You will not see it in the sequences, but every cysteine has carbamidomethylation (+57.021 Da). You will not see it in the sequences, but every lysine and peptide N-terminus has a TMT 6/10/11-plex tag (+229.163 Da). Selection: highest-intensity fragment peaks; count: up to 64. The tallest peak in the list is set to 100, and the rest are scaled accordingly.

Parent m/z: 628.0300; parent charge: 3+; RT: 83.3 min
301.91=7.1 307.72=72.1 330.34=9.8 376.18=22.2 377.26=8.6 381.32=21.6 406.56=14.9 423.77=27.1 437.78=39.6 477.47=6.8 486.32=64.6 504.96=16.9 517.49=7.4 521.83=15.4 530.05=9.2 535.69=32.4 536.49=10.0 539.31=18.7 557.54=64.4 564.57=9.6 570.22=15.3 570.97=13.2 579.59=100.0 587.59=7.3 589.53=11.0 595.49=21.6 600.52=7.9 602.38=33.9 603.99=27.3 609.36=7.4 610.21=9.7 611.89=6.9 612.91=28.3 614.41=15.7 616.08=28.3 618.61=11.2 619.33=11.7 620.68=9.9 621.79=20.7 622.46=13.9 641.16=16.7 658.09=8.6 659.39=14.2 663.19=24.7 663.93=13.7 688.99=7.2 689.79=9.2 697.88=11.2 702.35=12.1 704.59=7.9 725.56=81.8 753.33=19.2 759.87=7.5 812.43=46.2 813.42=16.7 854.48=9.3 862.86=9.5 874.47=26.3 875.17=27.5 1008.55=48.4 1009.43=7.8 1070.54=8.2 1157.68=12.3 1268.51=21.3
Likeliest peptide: RIDFIPVSPAPSPTR (prob. 0.99)
Calculated mass: 1881.0675 Da; Precursor mass error: +0.3 ppm; Intensity explained: 54%
What each peak is: 307.72: b3^2+ | 381.32: b4^2+ | 437.78: b5^2+ | 486.32: b6^2+ | 504.96: y10^2+ | 535.69: b7^2+ | 539.31: y5-18 | 557.54: y5 | 579.59: b8^2+ | 614.41: b3 | 725.56: y7 | 812.43: y8 | 813.42: y8 isotope | 854.48: b14^2+ | 874.47: b5 | 1008.55: y10 | 1009.43: y10 isotope | 1070.54: b7 | 1157.68: b8 | 1268.51: y12

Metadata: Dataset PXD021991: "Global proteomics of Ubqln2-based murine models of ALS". Species in the dataset: Homo sapiens and Mus musculus. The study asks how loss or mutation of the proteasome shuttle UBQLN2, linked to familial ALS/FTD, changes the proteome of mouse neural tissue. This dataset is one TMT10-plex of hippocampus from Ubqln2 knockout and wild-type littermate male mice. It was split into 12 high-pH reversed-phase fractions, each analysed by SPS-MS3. The sample: material: hippocampus; tmt channels: Ubqln2 knockout and wild type littermates mixed; method: TMT10-plex SPS-MS3, Orbitrap Fusion; fraction: 2. Cleavage enzyme: trypsin. Fragmentation was carried out by CID. Fragment m/z values are accurate only to about 0.5.